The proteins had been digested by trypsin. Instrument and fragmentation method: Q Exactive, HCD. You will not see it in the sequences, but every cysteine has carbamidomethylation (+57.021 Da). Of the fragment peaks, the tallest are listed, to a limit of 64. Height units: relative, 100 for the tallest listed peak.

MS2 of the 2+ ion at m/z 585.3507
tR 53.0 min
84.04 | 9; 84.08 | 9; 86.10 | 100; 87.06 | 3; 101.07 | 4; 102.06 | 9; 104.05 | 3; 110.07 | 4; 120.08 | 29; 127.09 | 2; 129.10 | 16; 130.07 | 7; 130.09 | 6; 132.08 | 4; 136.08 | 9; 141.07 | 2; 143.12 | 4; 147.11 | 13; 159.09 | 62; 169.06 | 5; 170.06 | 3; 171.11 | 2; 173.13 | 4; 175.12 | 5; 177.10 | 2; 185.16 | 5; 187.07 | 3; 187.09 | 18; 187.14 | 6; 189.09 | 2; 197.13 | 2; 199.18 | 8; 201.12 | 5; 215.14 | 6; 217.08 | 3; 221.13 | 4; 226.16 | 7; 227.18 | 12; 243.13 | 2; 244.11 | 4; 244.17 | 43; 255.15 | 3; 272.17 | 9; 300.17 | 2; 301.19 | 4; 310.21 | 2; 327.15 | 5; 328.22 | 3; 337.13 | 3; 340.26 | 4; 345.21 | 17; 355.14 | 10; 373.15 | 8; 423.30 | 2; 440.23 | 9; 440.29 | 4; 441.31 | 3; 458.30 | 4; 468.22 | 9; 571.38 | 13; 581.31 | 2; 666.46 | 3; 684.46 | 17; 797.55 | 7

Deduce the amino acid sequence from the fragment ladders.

Precursor neutral mass is 1168.687 Da (m/z 585.3507, charge state 2+).

y series from the C-terminal end, starting value H2O + H+ (19.018):
y1 147.11: +128.09 = K
y2 244.17: +97.06 = P
y3 345.21: +101.04 = T
y4 458.30: +113.09 = L/I
y5 571.38: +113.08 = L/I
y6 684.46: +113.08 = L/I
y7 797.55: +113.09 = L/I
Gap from the last y ion to MH+: 372.14 = a mass that would fit W + W

The b ions, taken from the N-terminus, build up from a proton (1.007):
b? 187.07: +186.06 = possibly W, or A + D, or E + G (order not shown)
b? 373.15: +186.08 = W

Putting the steps together: [186.06]WLLLLTPK. This is not a full sequence. Read L as L or I.

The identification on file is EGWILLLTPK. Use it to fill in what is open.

- EG: calculated 186.064, observed 186.06
The whole peptide comes to 1168.686 Da, against 1168.687 measured.

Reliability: 99%
Annotation: 147.11 y1 | 244.17 y2 | 345.21 y3 | 458.30 y4 | 571.38 y5 | 684.46 y6 | 797.55 y7 | 187.07 b2 | 373.15 b3 | 129.10 y1-H2O | 130.09 y1-NH3 | 226.16 y2-H2O | 440.29 y4-H2O | 666.46 y6-H2O | 169.06 b2-H2O | 355.14 b3-H2O | 468.22 b4-H2O | 581.31 b5-H2O | 102.06 a1 | 187.14 LT-CO internal | 197.13 LT-H2O internal | 199.18 IL-CO internal | 215.14 LT internal | 227.18 IL internal | 244.11 GW internal | 272.17 WI-CO internal | 300.17 WI internal | 310.21 LLT-H2O internal | 328.22 LLT internal | 340.26 ILL internal | 441.31 LLLT internal | 84.04 Imm-E-H2O | 84.08 Imm-K-NH3 | 86.10 Imm-L/I | 159.09 Imm-W